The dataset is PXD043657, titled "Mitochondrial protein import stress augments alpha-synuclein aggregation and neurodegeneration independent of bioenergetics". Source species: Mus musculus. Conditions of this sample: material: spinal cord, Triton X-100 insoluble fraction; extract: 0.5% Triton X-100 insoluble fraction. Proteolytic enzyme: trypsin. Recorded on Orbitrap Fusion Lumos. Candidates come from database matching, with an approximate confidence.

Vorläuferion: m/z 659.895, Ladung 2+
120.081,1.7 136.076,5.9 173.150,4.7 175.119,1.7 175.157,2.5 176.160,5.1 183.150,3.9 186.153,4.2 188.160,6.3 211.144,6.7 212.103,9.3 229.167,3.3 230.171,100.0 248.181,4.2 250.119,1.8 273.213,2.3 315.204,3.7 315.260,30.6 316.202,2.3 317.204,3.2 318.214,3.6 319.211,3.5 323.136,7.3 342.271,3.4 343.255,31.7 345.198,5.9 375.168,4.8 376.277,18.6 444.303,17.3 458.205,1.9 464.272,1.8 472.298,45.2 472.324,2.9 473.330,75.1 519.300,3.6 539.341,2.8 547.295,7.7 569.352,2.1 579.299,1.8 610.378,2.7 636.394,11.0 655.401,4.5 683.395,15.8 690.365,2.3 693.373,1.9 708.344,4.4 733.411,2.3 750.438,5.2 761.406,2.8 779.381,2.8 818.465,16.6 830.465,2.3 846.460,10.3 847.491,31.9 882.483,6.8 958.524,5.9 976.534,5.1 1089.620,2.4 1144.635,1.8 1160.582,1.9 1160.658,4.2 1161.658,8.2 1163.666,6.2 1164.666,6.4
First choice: (tmt)-IEPNYPK(tmt)
Confidence: high, 99%
Also possible: none found
Mods: a TMT 6/10/11-plex tag on the N-terminus and a TMT 6/10/11-plex tag on K7 | Molecular formula: C56[13C]8H101N11[15N]2O16 | Bond coverage: 6 of 6 | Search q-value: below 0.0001 | Neutral mass: 1317.775 Da | Order not fixed by the main ion series: none
Fragment matches: immonium Y (136.08), internal PN (212.10), intact tag (230.17), a1 (315.26), b1 (343.26), internal PNY (375.17), y1 (376.28), a2 (444.30), b2 (472.30), y2 (473.33), b3 (569.35), y3 (636.39), a4 (655.40), b4 (683.40), y4-NH3 (733.41), y4 (750.44), a5 (818.47), y5-NH3 (830.47), b5 (846.46), y5 (847.49), y6-H2O (958.52), y6 (976.53)